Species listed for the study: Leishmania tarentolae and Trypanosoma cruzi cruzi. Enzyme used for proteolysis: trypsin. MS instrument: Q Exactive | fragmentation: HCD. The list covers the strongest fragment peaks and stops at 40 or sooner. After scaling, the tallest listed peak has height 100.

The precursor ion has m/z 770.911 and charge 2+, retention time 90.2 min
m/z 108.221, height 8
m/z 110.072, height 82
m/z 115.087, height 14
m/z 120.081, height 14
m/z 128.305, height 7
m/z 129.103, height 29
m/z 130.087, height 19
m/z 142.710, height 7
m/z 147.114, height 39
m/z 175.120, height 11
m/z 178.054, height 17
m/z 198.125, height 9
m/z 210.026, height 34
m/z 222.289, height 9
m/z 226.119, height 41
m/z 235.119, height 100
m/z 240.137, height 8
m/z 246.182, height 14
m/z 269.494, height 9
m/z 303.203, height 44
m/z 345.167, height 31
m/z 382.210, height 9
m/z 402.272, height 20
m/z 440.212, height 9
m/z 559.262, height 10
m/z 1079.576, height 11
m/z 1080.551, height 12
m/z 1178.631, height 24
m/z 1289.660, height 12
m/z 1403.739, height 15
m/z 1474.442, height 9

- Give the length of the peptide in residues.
  A total of 14 residues.

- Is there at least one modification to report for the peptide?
  Modifications to report: none.

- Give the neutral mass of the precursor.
  It comes to 1539.807 Da, via (m/z − 1.00728) × 2.

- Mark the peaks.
  147.114  y1 +K
246.182  y2 +V
303.203  y3 +G
402.272  y4 +V
1079.576  y10
1178.631  y11 +V
235.119  b2 +HP
129.103  y1-H2O
130.087  y1-NH3
345.167  b3-H2O
559.262  b5-H2O
198.125  int(PQ-CO)
226.119  int(PQ)
440.212  int(PQVD)
110.072  Imm-H
120.081  Imm-F

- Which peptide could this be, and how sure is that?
  HPQVDFSNTLVGVK
Confidence in the match: secure, 99%

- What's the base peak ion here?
  m/z 235.119 is labelled b2, which refers to the first 2 residues (HP), charge 1+.